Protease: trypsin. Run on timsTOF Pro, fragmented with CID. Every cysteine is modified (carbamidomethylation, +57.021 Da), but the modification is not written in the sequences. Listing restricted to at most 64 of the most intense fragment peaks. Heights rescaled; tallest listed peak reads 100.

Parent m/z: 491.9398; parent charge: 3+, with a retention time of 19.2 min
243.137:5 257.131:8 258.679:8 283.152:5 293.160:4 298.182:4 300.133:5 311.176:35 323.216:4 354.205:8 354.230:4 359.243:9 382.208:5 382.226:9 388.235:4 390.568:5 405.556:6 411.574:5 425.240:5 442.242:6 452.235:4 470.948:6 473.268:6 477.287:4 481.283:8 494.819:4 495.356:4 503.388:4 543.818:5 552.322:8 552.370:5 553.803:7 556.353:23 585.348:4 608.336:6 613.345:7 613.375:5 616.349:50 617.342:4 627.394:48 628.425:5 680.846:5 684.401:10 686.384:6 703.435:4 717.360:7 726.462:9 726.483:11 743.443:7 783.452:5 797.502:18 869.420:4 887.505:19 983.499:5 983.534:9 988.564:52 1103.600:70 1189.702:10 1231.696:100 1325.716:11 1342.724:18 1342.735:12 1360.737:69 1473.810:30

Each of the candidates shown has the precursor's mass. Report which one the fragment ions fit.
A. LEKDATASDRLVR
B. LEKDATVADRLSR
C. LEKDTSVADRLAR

C.

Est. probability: 0.99
What each peak is:
  359.243 y3
  887.505 y8
  988.564 y9
  1103.600 y10
  1231.696 y11
  616.349 y11^2
  1360.737 y12
  243.137 b2
  613.345 y5-NH3
  783.452 y7-NH3
  1342.724 y12-H2O
  354.205 b3-NH3
  1473.810 p